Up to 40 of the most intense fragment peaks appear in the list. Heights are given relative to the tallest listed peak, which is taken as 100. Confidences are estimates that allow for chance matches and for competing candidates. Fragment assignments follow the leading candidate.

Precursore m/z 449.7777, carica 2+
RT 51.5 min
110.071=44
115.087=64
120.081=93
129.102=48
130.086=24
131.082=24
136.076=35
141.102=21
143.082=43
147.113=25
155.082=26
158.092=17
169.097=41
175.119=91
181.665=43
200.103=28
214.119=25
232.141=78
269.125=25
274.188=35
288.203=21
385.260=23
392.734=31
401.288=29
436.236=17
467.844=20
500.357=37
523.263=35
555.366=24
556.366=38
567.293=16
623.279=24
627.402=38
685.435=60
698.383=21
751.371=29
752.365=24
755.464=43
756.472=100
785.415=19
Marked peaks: y1 = 175.119, y2 = 288.203, y3 = 401.288, y4 = 500.357, y6 = 685.435, y7 = 756.472, b2 = 143.082, b3 = 214.119, y1-17 = 158.092, a2 = 115.087, int AAG = 200.103
Hits: {"AAAGQVLLR": 0.99}
Modified residues: none
Bonds covered: 6 of 8
Protein: Acetyltransferase Pat (Rv0998, O05581)
Residues: 41-49
Order not fixed by the main ion series: G4-Q5

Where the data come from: In terms of species, the sample is from Mycobacterium tuberculosis H37Rv. For digestion, trypsin was used. Instrument: Orbitrap Eclipse.